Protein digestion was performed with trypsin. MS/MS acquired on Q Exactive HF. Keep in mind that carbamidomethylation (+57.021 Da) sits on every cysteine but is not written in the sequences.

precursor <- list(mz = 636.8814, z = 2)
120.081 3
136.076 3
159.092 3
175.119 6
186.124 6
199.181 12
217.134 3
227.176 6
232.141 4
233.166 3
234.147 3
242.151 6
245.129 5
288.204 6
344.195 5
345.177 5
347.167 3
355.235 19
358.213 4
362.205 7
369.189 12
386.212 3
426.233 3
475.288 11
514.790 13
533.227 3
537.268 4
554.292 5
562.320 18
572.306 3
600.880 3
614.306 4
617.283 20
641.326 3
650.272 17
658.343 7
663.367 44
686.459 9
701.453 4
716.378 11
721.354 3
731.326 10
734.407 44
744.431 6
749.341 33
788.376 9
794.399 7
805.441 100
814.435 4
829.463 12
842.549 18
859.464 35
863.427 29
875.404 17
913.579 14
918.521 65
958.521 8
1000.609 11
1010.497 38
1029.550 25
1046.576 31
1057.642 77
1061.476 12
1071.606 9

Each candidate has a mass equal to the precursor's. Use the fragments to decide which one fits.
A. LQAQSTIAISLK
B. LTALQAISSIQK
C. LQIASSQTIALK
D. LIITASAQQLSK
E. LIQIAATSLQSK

E fits best. How many b and y ions does each candidate match? 1 for A, 2 for B, 3 for C, 4 for D and 11 for E.

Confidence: 0.99
Fragment annotation:
a2	199.181
b2	227.176
y2	234.147
internal IQ	242.151
y3-H2O	344.195
y3-NH3	345.177
b3	355.235
y3	362.205
y4	475.288
y10-H2O++	514.790
y5	562.320
y6	663.367
y7	734.407
y8	805.441
y9	918.521
y10-NH3	1029.550
y10	1046.576